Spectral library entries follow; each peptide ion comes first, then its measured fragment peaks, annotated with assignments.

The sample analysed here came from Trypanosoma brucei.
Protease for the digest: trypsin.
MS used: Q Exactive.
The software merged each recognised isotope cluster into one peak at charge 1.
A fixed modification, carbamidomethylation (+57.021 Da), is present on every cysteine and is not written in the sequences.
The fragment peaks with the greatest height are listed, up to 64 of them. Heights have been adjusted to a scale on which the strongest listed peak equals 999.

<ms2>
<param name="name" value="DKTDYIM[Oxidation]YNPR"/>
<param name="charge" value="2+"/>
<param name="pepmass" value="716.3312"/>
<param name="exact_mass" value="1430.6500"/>
<x>560.279 129.103 659.348 136.076 822.411 1124.535 226.119 246.156 130.065 159.092 175.119 1087.484 244.130 110.072 1188.540 683.320 503.258 632.318 745.401 186.088 908.469 972.462 1023.487 809.395 829.457 696.317 209.091 272.173 324.146 345.177 549.283 235.145 909.460 101.071 869.381 1024.478 665.300 283.139 155.081 1189.526 147.113 851.376 1141.504 707.827 392.238 273.118 460.206 323.147 647.288 1007.484 158.092 255.145 296.154 410.180 145.061 564.252 386.216 130.086 162.087 391.234 1094.512 601.288 141.066 658.817</x>
<abundance>999 446 441 362 320 269 222 190 177 165 162 158 153 145 132 124 122 119 116 112 111 107 105 98 90 90 88 85 84 82 77 69 66 65 59 59 58 56 53 51 45 45 44 43 42 41 41 39 38 36 36 30 29 29 26 25 24 22 21 21 21 21 20 20</abundance>
<assignment>"" "" "" "imm Y" "" "y9-CH4SO" "b2-H2O" "" "" "" "y1" "y8" "b2" "" "y9" "" "" "y5-CH4SO" "y6-CH4SO" "" "y7-CH4SO" "y7" "y8-CH4SO" "y6" "" "y5" "" "y2" "" "b3" "y4" "" "" "" "" "" "" "" "" "" "" "" "" "precursor-NH3²⁺" "" "" "b4" "" "" "" "y1-NH3" "y2-NH3" "" "" "" "" "y3" "" "" "" "" "" "" "y10²⁺"</assignment>
</ms2>
Posterior probability: 99%

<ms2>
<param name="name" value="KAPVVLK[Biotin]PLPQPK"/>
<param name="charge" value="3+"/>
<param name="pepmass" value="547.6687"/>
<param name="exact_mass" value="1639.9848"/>
<x>310.159 679.415 469.278 244.166 625.441 129.103 226.119 227.085 296.197 608.415 1033.590 409.282 183.150 962.588 436.256 495.331 197.129 169.134 763.455 383.175 567.333 580.420 582.361 211.145 863.518 396.261 120.081 467.335 849.503 226.154 147.113 468.258 136.076 565.319 426.307 750.434 667.396 115.087 766.464 110.072 467.801 434.241 198.123 1146.677 367.234 591.386 130.087 355.189 171.150 368.271 480.320 478.306 452.238 790.430 408.261 200.140 175.119 1094.700 1640.985 381.288 835.524 235.143 554.316 313.223</x>
<abundance>999 906 620 367 209 205 200 166 157 157 149 125 116 114 105 101 97 62 61 59 56 56 56 54 53 53 47 47 47 45 44 42 41 39 39 38 35 34 34 32 30 27 27 26 26 26 25 25 24 23 23 21 21 21 20 20 19 18 18 18 16 16 15 15</abundance>
<assignment>"" "y6" "y4" "y2" "" "y1-H2O" "int. PQ" "" "b6-NH3²⁺" "b6" "y7" "int. PVVL" "int. PL-CO" "b7" "int. PLPQ" "b5" "int. PV" "int. PV-CO" "int. PVVLK[Biotin]" "" "int. VLK[Biotin]" "a6" "y5" "int. PL" "" "b4" "" "a5" "" "y2-H2O" "y1" "" "" "int. LK[Biotin]P" "" "" "" "" "" "" "" "" "int. PQ-CO" "y8" "int. APVV" "b6-NH3" "y1-NH3" "" "" "" "" "b5-NH3" "" "" "" "b2" "" "" "precursor" "" "" "y4²⁺" "" ""</assignment>
</ms2>
Posterior probability: 90%

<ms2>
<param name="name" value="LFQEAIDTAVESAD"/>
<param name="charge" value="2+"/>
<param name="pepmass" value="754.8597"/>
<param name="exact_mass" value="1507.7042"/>
<x>103.040 133.086 120.081 159.077 102.092 2130.163 205.082 971.487 989.496 136.076 589.300 233.165 177.113 971.476 131.082 270.109 134.045 201.124 101.071 199.072 102.056 133.062 261.159 702.387 298.141 229.118 292.114 129.103 147.066 1044.569 200.139 329.145 387.188 175.120 288.119 877.467 276.134 171.113 228.134 900.444 518.262 369.176 918.459 442.229 258.108 131.070 389.217 343.162 147.113 210.025 858.397 159.092 421.159 173.129 764.384 235.116 224.103 476.215 181.061 2033.993 217.082 173.092 817.412 314.171</x>
<abundance>999 758 594 451 442 441 321 305 303 284 271 263 247 230 229 204 203 195 193 176 175 163 161 158 158 152 150 144 144 134 133 129 129 125 122 117 117 115 115 109 107 104 103 102 101 98 97 95 93 92 89 89 88 87 86 85 83 81 80 78 77 76 74 73</abundance>
<assignment>"" "" "imm F" "" "" "" "y2" "b9-H2O" "b9" "" "b5" "a2" "" "" "" "int. DTA-H2O" "y1" "" "imm Q" "" "imm E" "" "b2" "b6" "" "" "y3" "" "" "" "" "int. QEA" "int. DTAV" "" "int. DTA" "" "" "" "" "b8-H2O" "b4" "" "b8" "int. QEAI" "" "" "b3" "" "" "" "" "" "y4" "" "" "" "" "int. FQEA" "" "" "" "" "b7" "int. EAI"</assignment>
</ms2>
Posterior probability: 99%

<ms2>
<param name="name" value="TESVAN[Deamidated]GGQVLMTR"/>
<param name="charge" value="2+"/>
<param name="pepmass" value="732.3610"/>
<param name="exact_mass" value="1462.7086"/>
<x>866.494 1051.574 1047.527 560.280 976.491 312.192 1150.642 582.338 865.491 861.463 300.120 659.351 231.098 577.319 136.076 822.410 175.120 203.103 318.130 411.260 199.108 159.092 1233.631 129.103 130.065 110.072 171.113 183.150 187.144 596.343 407.209 211.145 383.264 246.157 159.113 950.458 1034.541 201.124 1007.485 101.072 485.310 187.108 399.187 120.081 215.139 294.182 619.369 310.212 804.448 186.088 932.467 520.294 102.056 994.550 1033.527 147.113 371.193 503.256 185.165 1263.726 565.310 819.391 669.240 130.087</x>
<abundance>999 915 865 617 597 523 424 417 414 352 347 334 328 309 289 288 244 202 201 199 174 165 162 156 142 135 135 131 124 111 110 110 109 105 102 100 94 94 93 91 90 87 85 76 75 75 74 73 73 72 70 70 69 68 67 66 65 64 62 62 61 60 58 54</abundance>
<assignment>"" "" "y10" "" "y9" "" "" "" "" "y8" "b3-H2O" "" "b2" "" "" "" "y1" "a2" "b3" "" "" "" "y12" "" "" "" "" "" "" "" "y3" "" "" "" "" "" "" "" "" "imm Q" "" "" "b4-H2O" "" "" "" "y5" "" "y7" "" "" "y4" "imm E" "" "" "" "" "" "" "" "" "" "" ""</assignment>
</ms2>
Posterior probability: 99%